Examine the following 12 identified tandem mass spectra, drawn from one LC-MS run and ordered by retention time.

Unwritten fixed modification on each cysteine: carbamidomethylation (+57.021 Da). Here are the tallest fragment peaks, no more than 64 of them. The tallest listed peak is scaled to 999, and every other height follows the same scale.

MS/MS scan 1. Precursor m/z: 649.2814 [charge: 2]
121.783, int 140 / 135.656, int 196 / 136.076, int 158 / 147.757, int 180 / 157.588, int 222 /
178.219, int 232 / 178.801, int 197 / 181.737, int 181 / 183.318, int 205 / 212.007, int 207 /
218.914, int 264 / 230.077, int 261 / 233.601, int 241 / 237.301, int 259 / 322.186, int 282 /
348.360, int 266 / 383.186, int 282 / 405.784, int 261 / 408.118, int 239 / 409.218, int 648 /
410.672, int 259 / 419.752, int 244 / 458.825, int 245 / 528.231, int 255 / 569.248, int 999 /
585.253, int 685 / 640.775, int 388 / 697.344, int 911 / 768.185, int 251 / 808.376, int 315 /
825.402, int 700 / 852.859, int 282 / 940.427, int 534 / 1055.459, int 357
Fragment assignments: int(ND) (230.077), y2 (322.186), y3 (409.218), y8(2+) (528.231), y4 (569.248), y9(2+) (585.253), y5 (697.344), y6-NH3 (808.376), y6 (825.402), y7 (940.427), y8 (1055.459)
Top hit: GANDDQKCSFR
Reliability: 99%
Modified residues: only the fixed ones
Molecular formula: C51H80N18O20S
Intensity explained: 52%

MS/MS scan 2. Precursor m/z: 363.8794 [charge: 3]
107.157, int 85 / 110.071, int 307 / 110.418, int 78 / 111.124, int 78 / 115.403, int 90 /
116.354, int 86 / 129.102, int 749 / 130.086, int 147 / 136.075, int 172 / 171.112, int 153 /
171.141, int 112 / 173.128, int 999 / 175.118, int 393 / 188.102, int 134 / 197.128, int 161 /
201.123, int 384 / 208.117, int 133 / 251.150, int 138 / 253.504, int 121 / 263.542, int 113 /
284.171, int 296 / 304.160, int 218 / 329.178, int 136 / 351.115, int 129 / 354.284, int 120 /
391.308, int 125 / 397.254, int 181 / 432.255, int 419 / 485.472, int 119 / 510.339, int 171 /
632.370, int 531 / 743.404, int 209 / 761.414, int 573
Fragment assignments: y1 (175.118), y3-NH3(2+) (208.117), y2 (304.160), y3 (432.255), y5 (632.370), y6-H2O (743.404), y6 (761.414)
Top hit: KSLESLKER
Reliability: 99%
Modified residues: none
Molecular formula: C46H84N14O16
Intensity explained: 32%

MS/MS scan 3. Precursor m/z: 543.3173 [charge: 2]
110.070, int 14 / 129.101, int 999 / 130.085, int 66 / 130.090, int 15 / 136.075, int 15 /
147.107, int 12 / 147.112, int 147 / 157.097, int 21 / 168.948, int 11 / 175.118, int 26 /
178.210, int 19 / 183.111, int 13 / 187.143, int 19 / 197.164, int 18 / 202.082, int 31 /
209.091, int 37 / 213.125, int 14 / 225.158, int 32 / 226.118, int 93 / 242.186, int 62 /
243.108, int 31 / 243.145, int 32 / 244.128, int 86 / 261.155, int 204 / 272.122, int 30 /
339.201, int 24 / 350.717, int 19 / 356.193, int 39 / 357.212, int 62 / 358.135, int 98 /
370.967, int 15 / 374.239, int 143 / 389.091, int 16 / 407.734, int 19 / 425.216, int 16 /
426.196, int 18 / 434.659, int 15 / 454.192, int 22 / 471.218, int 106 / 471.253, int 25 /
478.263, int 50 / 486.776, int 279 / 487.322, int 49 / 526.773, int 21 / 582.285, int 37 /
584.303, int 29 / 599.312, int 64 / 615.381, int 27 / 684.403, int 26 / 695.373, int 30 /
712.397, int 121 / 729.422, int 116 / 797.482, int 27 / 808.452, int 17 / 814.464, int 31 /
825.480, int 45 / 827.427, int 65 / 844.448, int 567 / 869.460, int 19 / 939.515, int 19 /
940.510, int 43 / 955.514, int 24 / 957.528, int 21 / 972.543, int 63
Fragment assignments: y1-H2O (129.101), y1-NH3 (130.085), y1 (147.112), b2-NH3 (225.158), b2 (242.186), int(NQ) (243.108), y2-H2O (243.145), y2-NH3 (244.128), y2 (261.155), b3-H2O (339.201), int(NQI) (356.193), b3 (357.212), int(DNQ) (358.135), y3 (374.239), int(DNQI) (471.218), b4 (471.253), y8-NH3(2+) (478.263), y8(2+) (486.776), y4 (487.322), b5-NH3 (582.285), b5 (599.312), y5 (615.381), a6 (684.403), b6-NH3 (695.373), b6 (712.397), y6 (729.422), a7 (797.482), b7-NH3 (808.452), b7 (825.480), y7-NH3 (827.427), y7 (844.448), b8 (939.515), y8-NH3 (955.514), y8 (972.543)
Top hit: LKDNQILNK
Reliability: 99%
Modified residues: none
Molecular formula: C47H84N14O15
Intensity explained: 85%

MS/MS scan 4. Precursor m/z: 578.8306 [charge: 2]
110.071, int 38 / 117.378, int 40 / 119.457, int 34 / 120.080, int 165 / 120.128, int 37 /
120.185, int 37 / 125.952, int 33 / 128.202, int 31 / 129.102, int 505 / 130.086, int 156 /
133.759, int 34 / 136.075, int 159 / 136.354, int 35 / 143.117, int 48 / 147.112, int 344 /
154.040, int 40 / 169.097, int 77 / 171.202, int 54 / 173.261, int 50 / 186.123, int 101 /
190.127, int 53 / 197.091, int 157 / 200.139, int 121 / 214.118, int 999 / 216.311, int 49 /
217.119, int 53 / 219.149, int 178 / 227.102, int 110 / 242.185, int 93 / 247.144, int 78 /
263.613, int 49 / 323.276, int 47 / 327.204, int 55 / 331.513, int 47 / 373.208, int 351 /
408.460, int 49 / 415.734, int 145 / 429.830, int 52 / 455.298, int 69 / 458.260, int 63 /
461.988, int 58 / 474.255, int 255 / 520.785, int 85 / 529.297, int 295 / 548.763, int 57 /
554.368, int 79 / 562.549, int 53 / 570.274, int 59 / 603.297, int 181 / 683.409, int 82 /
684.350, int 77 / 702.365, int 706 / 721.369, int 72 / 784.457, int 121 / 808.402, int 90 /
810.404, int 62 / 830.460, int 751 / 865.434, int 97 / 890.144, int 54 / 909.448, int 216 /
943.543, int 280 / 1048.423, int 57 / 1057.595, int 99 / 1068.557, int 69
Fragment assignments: y1-H2O (129.102), y1-NH3 (130.086), y1 (147.112), a2 (186.123), b2-NH3 (197.091), b2 (214.118), int(PE) (227.102), int(IK) (242.185), b3 (327.204), y3 (373.208), y7(2+) (415.734), b4 (455.298), int(KVET) (458.260), y4 (474.255), y9-NH3(2+) (520.785), y9(2+) (529.297), b5 (554.368), y5 (603.297), b6 (683.409), y6-H2O (684.350), y6 (702.365), b7 (784.457), y7 (830.460), y8 (943.543), y9 (1057.595)
Top hit: VNIKVETPEK
Reliability: 99%
Modified residues: none
Molecular formula: C51H89N13O17
Intensity explained: 70%

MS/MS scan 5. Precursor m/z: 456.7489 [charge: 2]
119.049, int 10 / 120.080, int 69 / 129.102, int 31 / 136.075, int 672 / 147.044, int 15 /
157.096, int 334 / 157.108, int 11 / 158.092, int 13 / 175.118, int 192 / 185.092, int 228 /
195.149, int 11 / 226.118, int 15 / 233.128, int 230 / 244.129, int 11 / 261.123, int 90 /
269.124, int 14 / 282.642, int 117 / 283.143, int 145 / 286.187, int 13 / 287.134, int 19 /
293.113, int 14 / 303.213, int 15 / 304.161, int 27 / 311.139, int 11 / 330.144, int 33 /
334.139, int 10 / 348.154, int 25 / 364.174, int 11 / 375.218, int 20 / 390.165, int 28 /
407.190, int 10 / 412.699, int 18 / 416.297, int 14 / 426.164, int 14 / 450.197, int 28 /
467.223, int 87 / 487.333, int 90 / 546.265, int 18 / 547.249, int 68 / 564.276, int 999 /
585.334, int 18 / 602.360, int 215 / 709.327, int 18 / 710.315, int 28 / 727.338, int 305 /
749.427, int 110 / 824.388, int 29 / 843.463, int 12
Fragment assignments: imm F (120.080), imm Y (136.075), y1-H2O (157.108), y1-NH3 (158.092), y1 (175.118), a2 (283.143), y2-NH3 (286.187), y2 (303.213), b2 (311.139), int(FDA) (334.139), y6(2+) (375.218), y3 (416.297), b3 (426.164), y4 (487.333), y5-NH3 (585.334), y5 (602.360), y6 (749.427)
Top hit: YFDAIKR
Reliability: 99%
Modified residues: none
Molecular formula: C43H65N11O11
Intensity explained: 36%

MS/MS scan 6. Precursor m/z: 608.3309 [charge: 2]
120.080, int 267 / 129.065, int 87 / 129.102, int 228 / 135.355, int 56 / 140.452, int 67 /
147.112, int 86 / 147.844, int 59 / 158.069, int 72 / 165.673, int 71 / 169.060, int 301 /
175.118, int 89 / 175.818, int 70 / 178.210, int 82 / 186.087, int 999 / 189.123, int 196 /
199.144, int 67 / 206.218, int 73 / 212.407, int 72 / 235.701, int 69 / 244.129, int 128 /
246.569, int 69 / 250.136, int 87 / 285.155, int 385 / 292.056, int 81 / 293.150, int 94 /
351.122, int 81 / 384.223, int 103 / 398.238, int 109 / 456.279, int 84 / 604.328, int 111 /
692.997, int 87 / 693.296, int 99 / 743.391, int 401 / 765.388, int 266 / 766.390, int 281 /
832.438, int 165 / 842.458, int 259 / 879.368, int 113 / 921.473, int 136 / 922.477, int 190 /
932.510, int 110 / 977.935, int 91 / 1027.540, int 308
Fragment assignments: b2-NH3 (169.060), b2 (186.087), y2 (189.123), b3 (285.155), b4 (384.223), int(VIDK) (456.279), y6 (604.328), y8 (832.438), b10 (1027.540)
Top hit: GQVVIDKSEAVA
Reliability: 90%
Modified residues: none
Molecular formula: C52H90N14O19
Intensity explained: 39%

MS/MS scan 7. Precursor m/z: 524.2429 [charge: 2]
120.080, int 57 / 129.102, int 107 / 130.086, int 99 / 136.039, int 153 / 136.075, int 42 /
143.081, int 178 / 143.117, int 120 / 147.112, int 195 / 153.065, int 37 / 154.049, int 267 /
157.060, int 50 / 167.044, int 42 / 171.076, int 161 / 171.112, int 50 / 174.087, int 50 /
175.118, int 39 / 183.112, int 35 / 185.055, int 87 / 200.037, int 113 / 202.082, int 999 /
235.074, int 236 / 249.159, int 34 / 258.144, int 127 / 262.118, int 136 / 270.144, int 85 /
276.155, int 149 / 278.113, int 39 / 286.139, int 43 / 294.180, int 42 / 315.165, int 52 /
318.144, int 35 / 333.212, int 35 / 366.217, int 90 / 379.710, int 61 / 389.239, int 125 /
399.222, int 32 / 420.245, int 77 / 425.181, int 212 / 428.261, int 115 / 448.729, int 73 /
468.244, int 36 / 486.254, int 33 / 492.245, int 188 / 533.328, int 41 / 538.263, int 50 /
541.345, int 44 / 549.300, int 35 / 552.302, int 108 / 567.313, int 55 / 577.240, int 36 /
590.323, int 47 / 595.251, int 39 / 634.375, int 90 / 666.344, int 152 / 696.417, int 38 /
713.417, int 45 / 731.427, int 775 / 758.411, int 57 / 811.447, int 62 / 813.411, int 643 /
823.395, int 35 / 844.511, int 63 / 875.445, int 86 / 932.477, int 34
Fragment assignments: imm F (120.080), y1-H2O (129.102), y1-NH3 (130.086), imm Y (136.075), y1 (147.112), b2-CH4SO (171.076), b2 (235.074), y2-H2O (258.144), y2 (276.155), b3-CH4SO (318.144), y3 (389.239), int(FNY) (425.181), precursor-CH4SO(2+) (492.245), int(FNYL) (538.263), y4 (552.302), b5-CH4SO (595.251), y5 (666.344), y6 (813.411)
Top hit: SM(+15.99)FNYLEK
Reliability: 99%
Modified residues: oxidation on M2
Molecular formula: C47H70N10O15S
Intensity explained: 36%

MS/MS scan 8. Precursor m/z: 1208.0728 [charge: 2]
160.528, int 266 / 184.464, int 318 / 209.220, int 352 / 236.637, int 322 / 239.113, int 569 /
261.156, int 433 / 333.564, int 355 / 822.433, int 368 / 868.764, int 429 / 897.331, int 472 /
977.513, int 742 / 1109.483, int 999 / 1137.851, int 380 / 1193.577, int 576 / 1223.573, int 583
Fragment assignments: b2 (239.113), y2 (261.156), b8 (897.331), y10 (977.513), b10 (1109.483), y12 (1193.577)
Top hit: HTNANEDDVLITDGTGMTGVINK
Reliability: 90%
Modified residues: none
Molecular formula: C99H163N29O39S
Intensity explained: 53%

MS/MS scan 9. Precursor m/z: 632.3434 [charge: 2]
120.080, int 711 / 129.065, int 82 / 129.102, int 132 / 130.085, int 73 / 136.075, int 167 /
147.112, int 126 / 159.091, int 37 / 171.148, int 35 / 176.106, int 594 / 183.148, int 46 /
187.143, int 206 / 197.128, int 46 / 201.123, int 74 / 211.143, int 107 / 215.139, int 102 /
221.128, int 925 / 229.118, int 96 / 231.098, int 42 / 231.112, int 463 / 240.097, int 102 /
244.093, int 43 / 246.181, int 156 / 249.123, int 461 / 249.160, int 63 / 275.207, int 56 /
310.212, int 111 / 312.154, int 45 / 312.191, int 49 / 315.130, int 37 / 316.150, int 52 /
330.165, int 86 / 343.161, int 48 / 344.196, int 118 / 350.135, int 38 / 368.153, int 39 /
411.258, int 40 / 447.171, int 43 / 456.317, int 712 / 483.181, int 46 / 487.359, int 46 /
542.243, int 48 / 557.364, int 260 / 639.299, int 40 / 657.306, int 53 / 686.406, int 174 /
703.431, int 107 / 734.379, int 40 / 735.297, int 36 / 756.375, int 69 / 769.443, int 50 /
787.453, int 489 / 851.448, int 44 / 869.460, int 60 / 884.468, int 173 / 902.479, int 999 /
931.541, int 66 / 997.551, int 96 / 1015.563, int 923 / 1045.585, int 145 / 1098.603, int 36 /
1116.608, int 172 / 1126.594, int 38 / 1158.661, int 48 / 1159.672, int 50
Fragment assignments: imm F (120.080), y1-H2O (129.102), y1-NH3 (130.085), y1 (147.112), int(PL-CO) (183.148), int(TL-CO) (187.143), int(TL-H2O) (197.128), int(LD-CO) (201.123), int(PL) (211.143), int(TL) (215.139), a2 (221.128), int(LD) (229.118), int(TE) (231.098), b2-H2O (231.112), y2 (246.181), b2 (249.123), int(PLV) (310.212), int(TLD-H2O) (312.154), int(TPL) (312.191), int(TLD) (330.165), b3-H2O (344.196), int(TPLV) (411.258), int(DTET) (447.171), y4 (456.317), y5 (557.364), y6 (686.406), y7-H2O (769.443), y7 (787.453), y8-H2O (884.468), y8 (902.479), y9-H2O (997.551), y9 (1015.563), y10-H2O (1098.603), y10 (1116.608)
Top hit: FTLDTETPLVK
Reliability: 99%
Modified residues: none
Molecular formula: C58H94N12O19
Intensity explained: 78%

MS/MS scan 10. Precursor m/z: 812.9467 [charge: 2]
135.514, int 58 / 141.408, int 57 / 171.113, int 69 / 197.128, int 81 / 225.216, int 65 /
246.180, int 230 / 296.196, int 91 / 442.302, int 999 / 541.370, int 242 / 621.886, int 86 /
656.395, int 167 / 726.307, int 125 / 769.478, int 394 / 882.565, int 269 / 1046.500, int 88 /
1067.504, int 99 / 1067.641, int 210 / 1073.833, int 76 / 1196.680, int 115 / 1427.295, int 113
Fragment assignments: b2 (171.113), int(VP) (197.128), y2 (246.180), int(VPV) (296.196), y4 (442.302), y5 (541.370), y6 (656.395), b8-NH3 (726.307), y7 (769.478), y8 (882.565), b11-NH3 (1067.504), y10 (1067.641), y11 (1196.680)
Top hit: LGGNSENAILDVPVVK
Reliability: 99%
Modified residues: none
Molecular formula: C71H121N19O24
Intensity explained: 85%

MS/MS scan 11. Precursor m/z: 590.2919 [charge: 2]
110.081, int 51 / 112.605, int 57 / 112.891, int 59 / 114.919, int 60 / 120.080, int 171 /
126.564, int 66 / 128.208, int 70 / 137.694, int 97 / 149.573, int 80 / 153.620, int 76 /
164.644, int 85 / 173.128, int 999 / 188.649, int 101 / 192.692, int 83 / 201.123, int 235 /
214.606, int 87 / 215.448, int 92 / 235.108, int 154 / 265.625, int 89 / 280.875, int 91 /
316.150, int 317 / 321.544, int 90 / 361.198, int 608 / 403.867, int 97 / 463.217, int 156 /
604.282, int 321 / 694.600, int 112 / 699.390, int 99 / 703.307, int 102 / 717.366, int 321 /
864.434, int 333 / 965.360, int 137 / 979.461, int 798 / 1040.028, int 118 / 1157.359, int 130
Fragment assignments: imm F (120.080), a2 (173.128), b2 (201.123), b3 (316.150), y2 (361.198), b4 (463.217), y4 (604.282), y5 (717.366), y6 (864.434), y7 (979.461)
Top hit: SLDFIQDWR
Reliability: 99%
Modified residues: none
Molecular formula: C54H78N14O16
Intensity explained: 65%

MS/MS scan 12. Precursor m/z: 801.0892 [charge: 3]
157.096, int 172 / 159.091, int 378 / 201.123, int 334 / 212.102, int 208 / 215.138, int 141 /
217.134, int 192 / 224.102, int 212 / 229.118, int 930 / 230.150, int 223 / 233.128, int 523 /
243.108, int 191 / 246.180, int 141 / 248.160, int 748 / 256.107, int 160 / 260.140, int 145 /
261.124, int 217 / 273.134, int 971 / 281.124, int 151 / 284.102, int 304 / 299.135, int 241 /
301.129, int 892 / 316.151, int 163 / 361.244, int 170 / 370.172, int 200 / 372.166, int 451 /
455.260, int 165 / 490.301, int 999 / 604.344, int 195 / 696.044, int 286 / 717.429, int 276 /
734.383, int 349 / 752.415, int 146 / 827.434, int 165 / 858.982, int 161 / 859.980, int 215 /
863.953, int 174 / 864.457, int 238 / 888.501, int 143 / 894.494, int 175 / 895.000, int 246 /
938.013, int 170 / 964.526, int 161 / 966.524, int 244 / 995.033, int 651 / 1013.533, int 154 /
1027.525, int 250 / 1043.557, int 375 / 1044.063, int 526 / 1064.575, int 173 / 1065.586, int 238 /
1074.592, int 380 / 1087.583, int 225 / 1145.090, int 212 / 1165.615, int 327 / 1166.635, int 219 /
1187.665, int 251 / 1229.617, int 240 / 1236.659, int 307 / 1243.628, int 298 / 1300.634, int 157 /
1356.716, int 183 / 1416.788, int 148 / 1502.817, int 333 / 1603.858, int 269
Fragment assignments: imm W (159.091), a2 (201.123), int(PGG) (212.102), b2 (229.118), y2-H2O (230.150), y2 (248.160), int(SPGG) (299.135), b3 (316.151), y3 (361.244), int(PGGSA) (370.172), y19(3+) (696.044), y14(2+) (858.982), y15(2+) (894.494), y15(2+)+i (895.000), y16(2+) (938.013), y17(2+) (966.524), y18(2+) (995.033), y19(2+) (1043.557), y19(2+)+i (1044.063), y8 (1074.592), y9 (1187.665), y12 (1502.817), y13 (1603.858)
Top hit: IDSPGGSALTSDLIWREIEITK
Reliability: 99%
Modified residues: none
Molecular formula: C106H173N27O36
Intensity explained: 41%
Further peaks fit a co-eluting peptide: NWATTYM(+15.99)INPFVK, charge 2, m/z 800.89; its peaks: y2 (246.180), b2 (301.129), b3 (372.166), y4 (490.301), y5 (604.344), y6 (717.429), y7 (864.457), y8 (1027.525), y10 (1229.617)

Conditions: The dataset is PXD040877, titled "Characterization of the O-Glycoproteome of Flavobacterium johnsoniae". Sample from Flavobacterium johnsoniae UW101. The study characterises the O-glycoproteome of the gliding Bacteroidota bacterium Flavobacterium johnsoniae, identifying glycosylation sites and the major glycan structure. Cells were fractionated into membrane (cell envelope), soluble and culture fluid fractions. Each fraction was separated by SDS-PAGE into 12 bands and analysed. Sample conditions: strain: UW101; extract: SDS-PAGE gel bands, trypsin digest. The protease used was trypsin. The mass spectrometer used for acquisition was Orbitrap Fusion Lumos.